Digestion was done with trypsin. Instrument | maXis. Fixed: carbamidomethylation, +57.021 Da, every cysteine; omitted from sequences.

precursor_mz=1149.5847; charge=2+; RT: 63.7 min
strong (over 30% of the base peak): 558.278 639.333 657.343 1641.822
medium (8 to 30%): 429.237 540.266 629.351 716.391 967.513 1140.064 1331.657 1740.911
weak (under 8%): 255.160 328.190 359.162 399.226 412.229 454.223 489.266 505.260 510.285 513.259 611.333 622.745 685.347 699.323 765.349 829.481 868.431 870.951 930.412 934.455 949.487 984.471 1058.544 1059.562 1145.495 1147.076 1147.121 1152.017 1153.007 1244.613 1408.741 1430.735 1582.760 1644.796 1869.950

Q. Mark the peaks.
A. 489.266: y4; 716.391: y7; 829.481: y8; 1058.544: y10; 1244.613: y11; 1331.657: y12; 1430.735: y13; 1641.822: y15; 1740.911: y16; 870.951: y16++; 1869.950: y17; 429.237: b4; 558.278: b5; 657.343: b6; 868.431: b8; 967.513: b9; 1582.760: b14; 540.266: b5-H2O; 639.333: b6-H2O; 949.487: b9-H2O; 629.351: a6

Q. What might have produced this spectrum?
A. ETVVEVPNVSWNDIGGLENVK (confidence 99%)

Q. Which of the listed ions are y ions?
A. y4, y7, y8, y10, y11, y12, y13, y15, y16 and y17.

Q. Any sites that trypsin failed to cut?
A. The peptide contains none.

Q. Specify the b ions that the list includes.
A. b4, b5, b6, b8, b9 and b14.